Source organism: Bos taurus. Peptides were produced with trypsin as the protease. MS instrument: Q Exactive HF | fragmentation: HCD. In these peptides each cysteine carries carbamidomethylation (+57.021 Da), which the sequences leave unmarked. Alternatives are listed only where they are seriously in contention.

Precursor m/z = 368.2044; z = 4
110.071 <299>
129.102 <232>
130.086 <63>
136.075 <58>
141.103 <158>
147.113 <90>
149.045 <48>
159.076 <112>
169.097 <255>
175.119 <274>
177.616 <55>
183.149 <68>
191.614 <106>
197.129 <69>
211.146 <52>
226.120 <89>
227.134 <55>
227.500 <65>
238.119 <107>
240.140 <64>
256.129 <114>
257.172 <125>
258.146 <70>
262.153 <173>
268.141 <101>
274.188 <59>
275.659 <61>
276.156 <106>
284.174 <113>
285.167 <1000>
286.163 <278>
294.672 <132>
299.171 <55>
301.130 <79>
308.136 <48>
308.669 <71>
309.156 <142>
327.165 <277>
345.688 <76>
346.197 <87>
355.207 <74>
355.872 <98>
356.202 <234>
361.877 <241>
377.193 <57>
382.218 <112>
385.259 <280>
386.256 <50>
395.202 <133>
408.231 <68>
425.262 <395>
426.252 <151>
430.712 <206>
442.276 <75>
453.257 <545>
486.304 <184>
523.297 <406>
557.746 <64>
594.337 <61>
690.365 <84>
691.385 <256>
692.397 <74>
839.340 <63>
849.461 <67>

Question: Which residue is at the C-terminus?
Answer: The residue is lysine (K).

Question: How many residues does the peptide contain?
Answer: A total of 16 residues.

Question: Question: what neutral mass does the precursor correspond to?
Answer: It comes to 1468.788 Da, via (m/z − 1.00728) × 4.

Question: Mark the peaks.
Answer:
ion	m/z
y1	147.113
y2	284.174
y3	355.207
y4	426.252
y5	523.297
y5++	262.153
y6	594.337
y7	691.385
y7++	346.197
y9	849.461
b3	285.167
b4	382.218
b4++	191.614
b5	453.257
b5++	227.134
b6++	275.659
y1-H2O	129.102
y1-NH3	130.086
b3-NH3	268.141
b8-H2O	690.365
b8-H2O++	345.688
a3	257.172
a5	425.262
int(AP-CO)	141.103
int(AS)	159.076
int(AP)	169.097
int(GAP)	226.120
int(PAS-H2O)	238.119
int(PAS)	256.129
int(APAS)	327.165
int(PAAH)	377.193
immonium H	110.071

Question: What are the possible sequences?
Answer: RGAPAPASAPAPAAHK (firm, 99%)

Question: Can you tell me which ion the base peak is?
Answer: Peak at m/z 285.167, assigned b3: the first 3 residues (RGA), charge 1+.

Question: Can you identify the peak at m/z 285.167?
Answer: The peak at m/z 285.167 is the ion b3, which here means the first 3 residues (RGA), charge 1+.